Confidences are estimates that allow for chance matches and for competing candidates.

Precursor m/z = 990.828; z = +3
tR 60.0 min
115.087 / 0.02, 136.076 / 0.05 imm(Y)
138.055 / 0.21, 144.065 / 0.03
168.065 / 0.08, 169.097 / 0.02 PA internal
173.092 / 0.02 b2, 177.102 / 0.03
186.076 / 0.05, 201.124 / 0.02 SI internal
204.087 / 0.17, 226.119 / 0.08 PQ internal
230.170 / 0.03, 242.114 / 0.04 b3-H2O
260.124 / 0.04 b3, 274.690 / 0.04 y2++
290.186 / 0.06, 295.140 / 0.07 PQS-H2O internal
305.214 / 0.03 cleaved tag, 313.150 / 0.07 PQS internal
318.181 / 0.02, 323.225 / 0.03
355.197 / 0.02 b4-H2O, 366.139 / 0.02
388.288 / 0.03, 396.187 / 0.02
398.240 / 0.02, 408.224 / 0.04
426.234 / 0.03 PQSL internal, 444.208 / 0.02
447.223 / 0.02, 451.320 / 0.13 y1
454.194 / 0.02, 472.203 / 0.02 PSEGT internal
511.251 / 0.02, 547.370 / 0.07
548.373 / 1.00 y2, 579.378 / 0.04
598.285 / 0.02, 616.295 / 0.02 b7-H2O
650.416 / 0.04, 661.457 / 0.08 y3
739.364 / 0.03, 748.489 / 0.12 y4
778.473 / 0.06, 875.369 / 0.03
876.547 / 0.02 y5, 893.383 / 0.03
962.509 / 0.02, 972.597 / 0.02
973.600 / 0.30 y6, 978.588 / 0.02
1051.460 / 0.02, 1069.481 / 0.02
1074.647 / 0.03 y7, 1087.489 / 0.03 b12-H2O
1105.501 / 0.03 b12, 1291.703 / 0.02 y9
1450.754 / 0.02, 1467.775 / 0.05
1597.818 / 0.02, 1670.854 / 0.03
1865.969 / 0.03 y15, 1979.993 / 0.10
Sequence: TASISSSPSEGTPAVGSYGC[Carbamidomethyl]TPQSLPK[TMTpro] (confidence 90%)
Chemical formula: C120[13C]7H205N31[15N]2O46S
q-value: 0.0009
Residues whose order the peaks leave open: T1-A2, I4-T12, P13-Y18, G19-C20

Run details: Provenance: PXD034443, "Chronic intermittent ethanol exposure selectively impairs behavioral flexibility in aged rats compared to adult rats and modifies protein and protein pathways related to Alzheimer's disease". Derived from Rattus norvegicus. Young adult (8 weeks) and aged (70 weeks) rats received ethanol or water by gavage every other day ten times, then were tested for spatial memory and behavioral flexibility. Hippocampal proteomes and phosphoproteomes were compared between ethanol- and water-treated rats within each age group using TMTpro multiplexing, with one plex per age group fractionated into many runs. Experimental condition: material: hippocampus; time: young adult (8 weeks old at start); tmt mix: ethanol gavage and water gavage rats; fraction: 17. Cleavage enzyme: trypsin. MS instrument: Q Exactive HF.